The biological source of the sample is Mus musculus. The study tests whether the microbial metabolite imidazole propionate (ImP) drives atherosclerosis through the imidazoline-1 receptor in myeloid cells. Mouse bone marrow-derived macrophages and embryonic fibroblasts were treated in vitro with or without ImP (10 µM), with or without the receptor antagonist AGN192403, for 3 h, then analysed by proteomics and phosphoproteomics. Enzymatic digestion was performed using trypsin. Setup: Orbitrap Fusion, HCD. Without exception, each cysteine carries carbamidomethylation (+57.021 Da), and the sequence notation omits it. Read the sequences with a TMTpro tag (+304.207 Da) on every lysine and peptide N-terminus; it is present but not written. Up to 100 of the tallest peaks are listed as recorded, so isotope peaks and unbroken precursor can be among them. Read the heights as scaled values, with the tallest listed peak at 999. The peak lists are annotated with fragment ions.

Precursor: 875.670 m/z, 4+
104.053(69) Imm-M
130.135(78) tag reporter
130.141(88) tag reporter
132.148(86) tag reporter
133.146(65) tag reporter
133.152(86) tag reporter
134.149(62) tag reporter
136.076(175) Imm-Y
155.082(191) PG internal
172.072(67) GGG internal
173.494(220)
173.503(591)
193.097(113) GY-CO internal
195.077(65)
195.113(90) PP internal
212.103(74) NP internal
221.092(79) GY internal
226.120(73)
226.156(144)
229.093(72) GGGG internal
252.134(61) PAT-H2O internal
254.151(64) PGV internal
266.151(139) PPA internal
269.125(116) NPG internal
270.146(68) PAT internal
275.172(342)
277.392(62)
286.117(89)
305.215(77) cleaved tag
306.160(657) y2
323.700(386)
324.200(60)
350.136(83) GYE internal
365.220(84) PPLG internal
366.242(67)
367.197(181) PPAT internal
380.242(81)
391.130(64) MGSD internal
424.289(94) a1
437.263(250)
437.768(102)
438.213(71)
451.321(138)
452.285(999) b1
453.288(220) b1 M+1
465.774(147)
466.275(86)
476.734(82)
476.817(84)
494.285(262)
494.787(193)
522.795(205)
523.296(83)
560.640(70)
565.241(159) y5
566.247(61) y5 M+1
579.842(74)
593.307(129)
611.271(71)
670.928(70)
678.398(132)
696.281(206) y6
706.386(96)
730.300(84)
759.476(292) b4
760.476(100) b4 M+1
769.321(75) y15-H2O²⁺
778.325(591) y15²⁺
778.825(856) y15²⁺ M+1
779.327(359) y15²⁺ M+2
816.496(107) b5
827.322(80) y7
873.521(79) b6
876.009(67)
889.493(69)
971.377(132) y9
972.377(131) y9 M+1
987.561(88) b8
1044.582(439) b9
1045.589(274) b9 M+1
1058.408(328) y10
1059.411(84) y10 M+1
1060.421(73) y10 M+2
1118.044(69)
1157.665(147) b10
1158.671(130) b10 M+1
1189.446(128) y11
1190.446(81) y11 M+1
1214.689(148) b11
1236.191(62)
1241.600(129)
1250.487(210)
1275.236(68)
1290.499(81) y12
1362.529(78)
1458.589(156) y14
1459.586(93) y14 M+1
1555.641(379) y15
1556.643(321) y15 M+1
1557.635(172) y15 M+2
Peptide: FPPLGGGGGIGYEANPGVPPATMSGSMMGSDMR 0.99
Modified residues: only the fixed ones | Intensity explained: 67% | Backbone bonds with an ion: 18 of 32 | Protein match: Splicing factor, proline- and glutamine-rich (Sfpq, Q8VIJ6) | Position in protein: 623-655 | Taxon: Mus musculus | Stretches of unproven order: P2-L4, Y12-V18, P20-A21, G25-S26, G29-D31, M32-R33